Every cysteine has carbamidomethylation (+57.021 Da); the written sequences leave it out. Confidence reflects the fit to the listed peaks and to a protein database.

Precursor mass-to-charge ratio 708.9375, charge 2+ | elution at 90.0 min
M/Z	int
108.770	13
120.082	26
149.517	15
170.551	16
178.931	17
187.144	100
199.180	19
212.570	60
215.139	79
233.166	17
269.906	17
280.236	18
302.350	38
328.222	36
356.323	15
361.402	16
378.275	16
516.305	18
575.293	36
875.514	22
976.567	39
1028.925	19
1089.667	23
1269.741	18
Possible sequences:
1. TIILTTNTVSILK [90%]
Chemical formula: C64H117N15O20
Mass error: +0.4 ppm
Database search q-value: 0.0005
Protein match: Bile pigment transporter 1 (BPT1, P14772)
Annotation: 187.144 -> a2+ | 215.139 -> b2+ | 976.567 -> y9+ | 328.222 -> b3+ | 875.514 -> y8+

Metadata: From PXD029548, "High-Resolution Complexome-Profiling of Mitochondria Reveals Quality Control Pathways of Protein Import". The specimen is from Saccharomyces cerevisiae. Mitochondria (1 mg) isolated by differential centrifugation, solubilised in 1% digitonin, separated by blue native gradient PAGE, cryo-sliced (300 µm); slices digested and analysed by LC-MS/MS on an Orbitrap Exploris 480. enzyme=trypsin. What were the spectra measured on? Orbitrap Exploris 480.